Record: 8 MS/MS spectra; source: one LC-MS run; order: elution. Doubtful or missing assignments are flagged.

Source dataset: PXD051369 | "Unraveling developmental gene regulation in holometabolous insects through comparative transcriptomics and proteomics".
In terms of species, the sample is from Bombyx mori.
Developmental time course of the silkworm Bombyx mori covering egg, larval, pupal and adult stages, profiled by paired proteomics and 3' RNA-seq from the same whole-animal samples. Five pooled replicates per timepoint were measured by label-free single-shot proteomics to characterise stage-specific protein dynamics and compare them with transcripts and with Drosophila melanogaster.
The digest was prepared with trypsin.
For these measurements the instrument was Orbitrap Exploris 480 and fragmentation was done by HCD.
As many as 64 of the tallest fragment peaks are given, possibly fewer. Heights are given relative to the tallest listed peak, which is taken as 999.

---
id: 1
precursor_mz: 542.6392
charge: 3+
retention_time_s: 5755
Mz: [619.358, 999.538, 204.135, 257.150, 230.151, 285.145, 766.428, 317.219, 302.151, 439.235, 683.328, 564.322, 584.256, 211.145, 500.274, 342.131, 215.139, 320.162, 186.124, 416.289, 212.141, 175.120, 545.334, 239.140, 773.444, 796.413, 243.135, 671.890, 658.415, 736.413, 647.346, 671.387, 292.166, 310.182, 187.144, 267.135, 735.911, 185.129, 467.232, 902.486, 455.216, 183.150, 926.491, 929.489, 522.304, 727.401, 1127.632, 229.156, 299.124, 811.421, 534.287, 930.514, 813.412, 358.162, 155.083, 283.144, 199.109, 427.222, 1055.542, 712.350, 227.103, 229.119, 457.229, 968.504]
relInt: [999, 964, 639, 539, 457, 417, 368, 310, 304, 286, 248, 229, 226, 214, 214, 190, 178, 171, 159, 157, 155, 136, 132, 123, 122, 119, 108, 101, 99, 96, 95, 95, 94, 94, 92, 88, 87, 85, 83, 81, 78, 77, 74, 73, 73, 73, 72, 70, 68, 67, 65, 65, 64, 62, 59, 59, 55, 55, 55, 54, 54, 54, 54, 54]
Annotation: y2 +GK = 204.135, y3 +L = 317.219, y4 +V = 416.289, y5 +E = 545.334, y6 +I = 658.415, y7 +D = 773.444, y8 +E = 902.486, y9 +P = 999.538, y9++ = 500.274, y10 +K = 1127.632, y10++ = 564.322, y12++ +LT = 671.387, y13++ +E = 735.911, b2 +(+42.01)-LE = 285.145, b8 = 968.504, y2-H2O = 186.124, y13-NH3++ = 727.401, b2-H2O = 267.135, a2 = 257.150, internal LT-CO = 187.144, internal PE-CO = 199.109, internal TK-H2O = 212.141, internal LT = 215.139, internal PE = 227.103, internal DI = 229.119, internal TK = 230.151, internal EL = 243.135, internal PED = 342.131, internal EDI = 358.162, internal PEDI = 455.216, internal DIEV = 457.229, internal PEDIE = 584.256, internal PEDIEV = 683.328, y12++ M+1 = 671.890, y13++ M+1 = 736.413
Proposed peptide: (+42.01)-LELTKPEDIEVLGK
Chance of being right: 80%
Other possibilities: something else 20%
Measured neutral mass: 1624.896 Da

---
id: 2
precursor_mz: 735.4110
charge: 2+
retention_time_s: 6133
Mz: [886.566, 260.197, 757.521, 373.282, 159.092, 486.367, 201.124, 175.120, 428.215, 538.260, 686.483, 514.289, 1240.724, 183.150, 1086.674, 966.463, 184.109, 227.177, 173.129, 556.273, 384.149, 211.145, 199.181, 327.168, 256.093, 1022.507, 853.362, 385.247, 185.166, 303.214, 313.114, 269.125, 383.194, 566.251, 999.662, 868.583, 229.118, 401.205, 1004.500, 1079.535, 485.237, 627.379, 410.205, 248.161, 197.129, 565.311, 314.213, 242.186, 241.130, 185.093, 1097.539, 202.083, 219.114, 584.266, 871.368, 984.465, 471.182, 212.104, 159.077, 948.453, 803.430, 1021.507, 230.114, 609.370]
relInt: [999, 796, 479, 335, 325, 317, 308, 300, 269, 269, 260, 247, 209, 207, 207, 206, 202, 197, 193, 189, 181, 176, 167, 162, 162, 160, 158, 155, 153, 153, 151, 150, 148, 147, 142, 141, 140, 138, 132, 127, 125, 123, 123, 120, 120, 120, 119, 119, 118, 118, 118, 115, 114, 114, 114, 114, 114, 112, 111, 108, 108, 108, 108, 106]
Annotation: y2 +LK = 260.197, y3 +I = 373.282, y4 +L = 486.367, y6 +SI = 686.483, y7 +A = 757.521, y8 +E = 886.566, y9 +I = 999.662, y10 +S = 1086.674, y12 +GD(-18.01) = 1240.724, b3 +AGT = 230.114, b5 +GD(-18.01) = 384.149, b6 +S = 471.182, b7 +I = 584.266, b10 +EAS = 871.368, b11 +I = 984.465, b12 +L = 1097.539, y2-H2O = 242.186, b3-H2O = 212.104, b4-H2O = 269.125, b7-H2O = 566.251, b10-H2O = 853.362, b11-H2O = 966.463, b12-H2O = 1079.535, a7 = 556.273, internal GT = 159.077, internal SI-CO = 173.129, internal IL-CO = 199.181, internal SI = 201.124, internal IL = 227.177, internal TGD(-18.01) = 256.093, internal GTGD(-18.01) = 313.114, internal ASIL = 385.247, internal SIEA = 401.205
Proposed peptide: AGTGD(-18.01)SIEASILILK
Chance of being right: 85%
Other possibilities: something else 15%
PTMs: dehydration on D5
Explained intensity: 60%
Measured neutral mass: 1468.807 Da

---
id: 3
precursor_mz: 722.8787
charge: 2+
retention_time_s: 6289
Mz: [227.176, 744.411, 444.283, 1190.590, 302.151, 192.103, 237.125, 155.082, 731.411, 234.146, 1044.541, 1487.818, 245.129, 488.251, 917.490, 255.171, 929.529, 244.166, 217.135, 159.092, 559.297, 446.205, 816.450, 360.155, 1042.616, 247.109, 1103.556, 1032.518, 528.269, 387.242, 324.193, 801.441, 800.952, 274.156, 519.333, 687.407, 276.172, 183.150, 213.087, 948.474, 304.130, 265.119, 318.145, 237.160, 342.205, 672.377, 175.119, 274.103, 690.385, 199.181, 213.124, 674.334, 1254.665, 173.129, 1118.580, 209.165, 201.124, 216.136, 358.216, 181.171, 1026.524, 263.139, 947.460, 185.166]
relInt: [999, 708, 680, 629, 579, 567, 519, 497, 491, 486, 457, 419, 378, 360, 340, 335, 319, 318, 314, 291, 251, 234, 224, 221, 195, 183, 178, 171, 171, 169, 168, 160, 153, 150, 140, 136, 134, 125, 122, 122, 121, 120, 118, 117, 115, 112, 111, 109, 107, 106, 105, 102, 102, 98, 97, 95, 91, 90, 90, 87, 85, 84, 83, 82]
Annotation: y2 +PK = 244.166, y4 +FK = 519.333, y6 +PD = 731.411, y7 +W = 917.490, y8 +D = 1032.518, y9 +A = 1103.556, y10 +S = 1190.590, b2 +(+42.01)-VL = 255.171, b3 +S = 342.205, b5 +AD = 528.269, b2-H2O = 237.160, b3-H2O = 324.193, a2 = 227.176, internal SAD = 274.103, internal PDF = 360.155, internal PDFK = 488.251, immonium W = 159.092
Proposed peptide: (+42.01)-VLSADWPDFKPK
Chance of being right: 65%
Other possibilities: something else 35%
Measured neutral mass: 1443.743 Da

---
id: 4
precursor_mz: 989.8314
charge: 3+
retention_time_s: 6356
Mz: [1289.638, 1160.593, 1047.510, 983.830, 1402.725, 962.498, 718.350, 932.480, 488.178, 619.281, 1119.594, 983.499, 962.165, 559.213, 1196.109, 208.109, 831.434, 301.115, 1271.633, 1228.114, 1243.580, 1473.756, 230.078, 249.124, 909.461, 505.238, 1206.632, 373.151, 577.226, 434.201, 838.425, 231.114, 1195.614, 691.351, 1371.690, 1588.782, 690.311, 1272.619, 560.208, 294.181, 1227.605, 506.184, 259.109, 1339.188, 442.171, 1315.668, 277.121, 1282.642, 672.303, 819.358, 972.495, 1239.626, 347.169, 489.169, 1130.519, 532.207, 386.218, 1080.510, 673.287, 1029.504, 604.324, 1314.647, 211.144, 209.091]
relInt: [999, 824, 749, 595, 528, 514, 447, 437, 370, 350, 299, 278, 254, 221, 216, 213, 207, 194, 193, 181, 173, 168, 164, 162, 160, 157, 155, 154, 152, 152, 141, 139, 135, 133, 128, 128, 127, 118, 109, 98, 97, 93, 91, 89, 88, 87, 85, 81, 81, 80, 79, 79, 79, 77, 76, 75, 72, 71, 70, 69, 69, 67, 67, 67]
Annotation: y3 +PNR = 386.218, y5 +AF = 604.324, y6 +S = 691.351, y7 +F = 838.425, y8 +A = 909.461, y10 +PL = 1119.594, y11 +S = 1206.632, y22++ = 1227.605, y24++ +SS = 1314.647, b12 = 1315.668, b19++ = 1029.504, y22-CH4SO++ = 1195.614, b2-H2O = 208.109, b2-NH3 = 209.091, b24-NH3++ = 1282.642, precursor-H2O+++ = 983.499, precursor-NH3+++ = 983.830, y22-CH4SO++ M+1 = 1196.109, y22++ M+1 = 1228.114
Proposed peptide: QPISSPAMYRPSLNAM(+15.99)SPLAFSAFPNR selected as M+1
Chance of being right: 65%
Other possibilities: QPISSPAM(+15.99)YRPSLNAMSPLAFSAFPNR selected as M+1 20%
Measured neutral mass: 2966.472 Da (M+1 peak)

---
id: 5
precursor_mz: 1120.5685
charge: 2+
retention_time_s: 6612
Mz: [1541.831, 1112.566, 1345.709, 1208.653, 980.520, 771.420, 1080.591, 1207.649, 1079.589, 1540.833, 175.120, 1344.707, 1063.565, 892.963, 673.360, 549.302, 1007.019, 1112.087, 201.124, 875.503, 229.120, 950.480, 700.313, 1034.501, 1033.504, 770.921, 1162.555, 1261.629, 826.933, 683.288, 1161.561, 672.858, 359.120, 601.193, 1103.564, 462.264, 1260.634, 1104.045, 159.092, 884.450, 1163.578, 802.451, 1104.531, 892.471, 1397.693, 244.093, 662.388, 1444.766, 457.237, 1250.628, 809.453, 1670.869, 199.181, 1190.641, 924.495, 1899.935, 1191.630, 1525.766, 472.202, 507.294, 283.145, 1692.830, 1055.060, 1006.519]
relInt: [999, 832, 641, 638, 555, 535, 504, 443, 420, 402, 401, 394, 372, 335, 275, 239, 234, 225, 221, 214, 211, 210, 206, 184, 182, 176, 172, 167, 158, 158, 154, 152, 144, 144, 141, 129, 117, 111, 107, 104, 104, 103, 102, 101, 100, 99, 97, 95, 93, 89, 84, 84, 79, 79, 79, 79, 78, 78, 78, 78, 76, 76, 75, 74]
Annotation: y1 +R = 175.120, y4 +SSL = 462.264, y5 +S = 549.302, y6 +I = 662.388, y7 +F = 809.453, y9 +GN = 980.520, y10 +V = 1079.589, y11 +Q = 1207.649, y12 +H = 1344.707, y12++ = 672.858, y14 +PV = 1540.833, y14++ = 770.921, y16++ +NE = 892.471, y18++ +LD = 1006.519, b2 +N(+0.98)L = 229.120, b4 +LD = 457.237, b6 +NE = 700.313, b9 +PVH = 1033.504, b10 +Q = 1161.561, b11 +V = 1260.634, y15-NH3++ = 826.933, b6-NH3 = 683.288, a2 = 201.124, internal DNE = 359.120, b9 M+1 = 1034.501, y10 M+1 = 1080.591, b10 M+1 = 1162.555, y11 M+1 = 1208.653, b11 M+1 = 1261.629, y12 M+1 = 1345.709
Proposed peptide: N(+0.98)LLDNEPVHQVGNFISSSLR
Chance of being right: 90%
PTMs: deamidation on N1
Explained intensity: 54%
Measured neutral mass: 2239.122 Da

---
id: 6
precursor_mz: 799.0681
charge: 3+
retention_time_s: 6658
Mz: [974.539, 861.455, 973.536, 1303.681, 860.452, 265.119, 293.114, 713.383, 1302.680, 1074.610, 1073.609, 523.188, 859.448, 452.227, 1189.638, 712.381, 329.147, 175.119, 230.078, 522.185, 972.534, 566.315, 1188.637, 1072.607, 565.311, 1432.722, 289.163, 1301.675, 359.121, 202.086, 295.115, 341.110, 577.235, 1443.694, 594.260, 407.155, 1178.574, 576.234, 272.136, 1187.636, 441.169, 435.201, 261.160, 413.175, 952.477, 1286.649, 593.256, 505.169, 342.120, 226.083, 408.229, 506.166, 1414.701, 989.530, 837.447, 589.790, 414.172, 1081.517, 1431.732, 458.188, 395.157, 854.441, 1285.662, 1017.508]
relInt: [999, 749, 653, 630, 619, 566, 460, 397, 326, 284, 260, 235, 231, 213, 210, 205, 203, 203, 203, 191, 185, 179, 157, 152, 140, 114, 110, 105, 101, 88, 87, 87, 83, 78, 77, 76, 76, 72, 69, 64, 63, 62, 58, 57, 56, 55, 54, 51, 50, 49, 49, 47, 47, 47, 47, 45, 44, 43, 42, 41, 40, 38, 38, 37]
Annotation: y1 +R = 175.119, y7 = 837.447, y8 +D = 952.477, y9 +E = 1081.517, y10 +P = 1178.574, y10++ = 589.790, b7 = 854.441, b8 +Y = 1017.508
Proposed peptide: (+42.01)-EFLTLHAYVTPEDYEVTGIR
Chance of being right: 35%
Other possibilities: something else 65%
Measured neutral mass: 2394.182 Da

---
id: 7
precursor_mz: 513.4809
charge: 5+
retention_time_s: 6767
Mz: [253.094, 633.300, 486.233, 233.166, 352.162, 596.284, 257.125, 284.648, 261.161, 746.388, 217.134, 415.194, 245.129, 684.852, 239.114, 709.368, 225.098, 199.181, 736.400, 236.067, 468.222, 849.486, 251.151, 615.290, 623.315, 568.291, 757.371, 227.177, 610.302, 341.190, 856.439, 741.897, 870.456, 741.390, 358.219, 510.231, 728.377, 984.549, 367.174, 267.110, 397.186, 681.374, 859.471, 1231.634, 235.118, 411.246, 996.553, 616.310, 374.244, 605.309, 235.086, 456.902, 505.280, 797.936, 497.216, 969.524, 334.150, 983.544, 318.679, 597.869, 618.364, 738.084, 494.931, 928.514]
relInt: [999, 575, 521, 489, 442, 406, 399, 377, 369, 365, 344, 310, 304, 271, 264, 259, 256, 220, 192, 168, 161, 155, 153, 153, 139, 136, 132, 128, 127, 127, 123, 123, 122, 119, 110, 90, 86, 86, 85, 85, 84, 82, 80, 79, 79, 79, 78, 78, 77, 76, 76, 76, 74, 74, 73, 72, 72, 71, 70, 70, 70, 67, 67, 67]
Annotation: y2 +HT = 257.125, y4 +GT = 415.194, y5 +A = 486.233, y6 +F = 633.300, y7 +L = 746.388, y8 +I = 859.471, y11 +EDK = 1231.634, y12++ +H = 684.852, y12+++ = 456.902, y13++ +L = 741.390, y14++ +I = 797.936, y17++ +LFL = 984.549, y19+++ +PF = 738.084, b3 +VDH = 352.162, b5 +PF = 596.284, b6 +L = 709.368, b7 +F = 856.439, b8 +L = 969.524, y2-H2O = 239.114, y4-H2O = 397.186, y5-H2O = 468.222, y6-H2O = 615.290, y7-H2O = 728.377, b3-H2O = 334.150, a5 = 568.291, a6 = 681.374, internal LI-CO = 199.181, internal PF-CO = 217.134, internal DH-CO = 225.098, internal LI = 227.177, internal FL-CO = 233.166, internal HP = 235.118, internal PF = 245.129, internal LH = 251.151, internal DH = 253.094, internal FL = 261.161, internal HE = 267.110, internal AGTH = 367.174, internal LFL = 374.244, internal DHPF = 497.216, internal PFLF = 505.280, internal HEDK = 510.231, internal PFLFL = 618.364, y13++ M+1 = 741.897
Proposed peptide: VDHPFLFLILHEDKILFAGTHT
Chance of being right: 99%
PTMs: none
Explained intensity: 80%
Measured neutral mass: 2562.368 Da

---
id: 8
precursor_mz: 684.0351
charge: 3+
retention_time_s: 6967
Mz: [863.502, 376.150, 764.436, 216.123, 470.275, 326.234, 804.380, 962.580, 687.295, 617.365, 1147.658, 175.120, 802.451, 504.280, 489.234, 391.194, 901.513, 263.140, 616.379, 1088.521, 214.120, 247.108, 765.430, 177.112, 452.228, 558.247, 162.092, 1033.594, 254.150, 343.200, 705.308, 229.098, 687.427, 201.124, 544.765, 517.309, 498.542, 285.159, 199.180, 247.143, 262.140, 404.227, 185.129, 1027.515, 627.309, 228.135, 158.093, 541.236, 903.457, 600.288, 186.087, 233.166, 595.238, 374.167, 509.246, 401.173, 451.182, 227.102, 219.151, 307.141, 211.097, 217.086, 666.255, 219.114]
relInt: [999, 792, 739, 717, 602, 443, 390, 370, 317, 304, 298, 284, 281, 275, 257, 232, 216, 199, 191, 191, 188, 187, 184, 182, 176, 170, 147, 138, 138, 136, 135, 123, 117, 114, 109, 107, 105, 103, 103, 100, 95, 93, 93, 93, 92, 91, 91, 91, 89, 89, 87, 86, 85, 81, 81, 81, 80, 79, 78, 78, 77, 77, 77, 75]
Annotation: y1 +R = 175.120, y3 +SE = 391.194, y4 +L = 504.280, y5 +L = 617.365, y6 +F = 764.436, y7 +V = 863.502, y8 +V = 962.580, y9 +A = 1033.594, y9++ = 517.309, y10 +N = 1147.658, b2 +(+42.01)-FG = 247.108, b3 +E = 376.150, b4 +I = 489.234, b6 +SE = 705.308, b7 +V = 804.380, b8 +V = 903.457, b10 +NA = 1088.521, y1-NH3 = 158.093, y3-NH3 = 374.167, b2-H2O = 229.098, b5-H2O = 558.247, b6-H2O = 687.295, a1 = 162.092, a2 = 219.114, internal NA = 186.087, internal IS = 201.124, internal VN = 214.120, internal VF-CO = 219.151, internal VF = 247.143, internal VNA = 285.159
Proposed peptide: (+42.01)-FGEISEVVNAVVFLLSER
Chance of being right: 85%
Other possibilities: something else 15%
PTMs: acetylation on the N-terminus
Explained intensity: 58%
Measured neutral mass: 2049.083 Da